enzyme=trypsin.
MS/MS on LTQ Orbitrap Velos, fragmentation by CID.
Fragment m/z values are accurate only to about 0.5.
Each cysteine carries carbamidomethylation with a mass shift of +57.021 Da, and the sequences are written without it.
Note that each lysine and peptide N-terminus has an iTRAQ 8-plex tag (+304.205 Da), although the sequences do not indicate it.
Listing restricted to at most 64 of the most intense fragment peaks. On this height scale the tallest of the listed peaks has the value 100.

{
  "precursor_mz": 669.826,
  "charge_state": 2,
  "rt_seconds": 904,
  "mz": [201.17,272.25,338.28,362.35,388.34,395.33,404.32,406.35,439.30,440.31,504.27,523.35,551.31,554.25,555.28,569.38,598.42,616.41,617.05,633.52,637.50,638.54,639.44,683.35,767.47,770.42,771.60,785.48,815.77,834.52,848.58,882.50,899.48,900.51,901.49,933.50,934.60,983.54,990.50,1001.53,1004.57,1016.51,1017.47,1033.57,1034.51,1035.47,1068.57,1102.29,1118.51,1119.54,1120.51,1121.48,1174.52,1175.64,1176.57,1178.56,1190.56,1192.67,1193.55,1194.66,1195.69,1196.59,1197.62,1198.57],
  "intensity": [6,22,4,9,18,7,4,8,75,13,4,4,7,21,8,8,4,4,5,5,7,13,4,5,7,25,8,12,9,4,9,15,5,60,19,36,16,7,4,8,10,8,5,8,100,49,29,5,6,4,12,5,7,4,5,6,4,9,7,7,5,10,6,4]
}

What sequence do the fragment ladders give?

Taking the precursor at m/z 669.826 with its charge of 2+, we get a neutral mass of 1337.637 Da.

y ions: C-terminus first, starting mass water plus a proton (19.018):
y2 338.28: +319.26 = maybe R + Y; order not shown
y3 439.30: +101.02 = T
y4 554.25: +114.95 = D
y5 683.35: +129.10 = E
y6 770.42: +87.07 = S
y7 933.50: +163.08 = Y
Beyond the last y ion, up to the whole peptide (MH+): 405.14 = T with the terminal +304.21

The b series is read from the N-terminus and starts from a proton (1.007):
b1 406.35: +405.34 = T with the terminal +304.21
b2 569.38: +163.03 = Y
b4 785.48: +216.10 = maybe D + T, or E + S; order not shown
b5 900.51: +115.03 = D
b6 1001.53: +101.02 = T
(MH+ - H2O) less the final b ion: 319.10 = maybe R + Y; order not shown

Partial sequence: TYSEDT[319.26 Da].

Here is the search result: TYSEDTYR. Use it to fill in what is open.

319.26 = YR (calculated 319.164)
Peptide mass: 1337.641 Da (calculated).

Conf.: secure
Identified fragments: 338.28 y2, 406.35 b1, 439.30 y3, 440.31 y3 13C, 551.31 b2-H2O, 554.25 y4, 555.28 y4 13C, 569.38 b2, 638.54 b3-H2O, 683.35 y5, 767.47 b4-H2O, 770.42 y6, 771.60 y6 13C, 785.48 b4, 882.50 b5-H2O, 900.51 b5, 901.49 b5 13C, 933.50 y7, 934.60 y7 13C, 983.54 b6-H2O, 1001.53 b6